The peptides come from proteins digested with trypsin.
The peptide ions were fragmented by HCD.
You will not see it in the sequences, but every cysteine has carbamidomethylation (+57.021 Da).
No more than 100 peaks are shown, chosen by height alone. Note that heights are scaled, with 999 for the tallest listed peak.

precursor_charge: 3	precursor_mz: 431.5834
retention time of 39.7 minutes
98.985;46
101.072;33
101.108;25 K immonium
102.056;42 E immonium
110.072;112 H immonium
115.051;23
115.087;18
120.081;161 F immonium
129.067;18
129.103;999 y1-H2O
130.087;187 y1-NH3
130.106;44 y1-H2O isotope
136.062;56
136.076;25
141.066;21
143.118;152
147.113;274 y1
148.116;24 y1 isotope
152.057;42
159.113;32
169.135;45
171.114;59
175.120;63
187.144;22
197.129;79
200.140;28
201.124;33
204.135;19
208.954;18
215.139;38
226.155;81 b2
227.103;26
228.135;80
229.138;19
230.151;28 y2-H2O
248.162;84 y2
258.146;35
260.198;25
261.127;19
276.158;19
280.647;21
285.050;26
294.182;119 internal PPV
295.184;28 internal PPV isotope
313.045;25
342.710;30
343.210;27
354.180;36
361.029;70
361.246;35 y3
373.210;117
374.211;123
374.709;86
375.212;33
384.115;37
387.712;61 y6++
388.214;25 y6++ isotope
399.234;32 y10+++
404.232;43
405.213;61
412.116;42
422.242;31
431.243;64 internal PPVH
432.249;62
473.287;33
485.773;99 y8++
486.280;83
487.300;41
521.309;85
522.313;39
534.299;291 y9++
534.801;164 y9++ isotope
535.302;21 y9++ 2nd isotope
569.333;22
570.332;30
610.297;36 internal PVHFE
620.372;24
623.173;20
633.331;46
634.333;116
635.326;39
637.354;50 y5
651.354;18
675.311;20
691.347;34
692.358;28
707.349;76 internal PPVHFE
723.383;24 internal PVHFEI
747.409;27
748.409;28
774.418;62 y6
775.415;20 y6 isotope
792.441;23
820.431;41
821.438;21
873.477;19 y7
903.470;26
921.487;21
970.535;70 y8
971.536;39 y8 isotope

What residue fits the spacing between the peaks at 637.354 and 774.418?
Observed difference: 137.064. Matching residue: histidine (H). Residue mass: 137.059.

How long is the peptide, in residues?
The peptide is 11 residues long.

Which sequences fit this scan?
PKPPVHFEITK [0.99]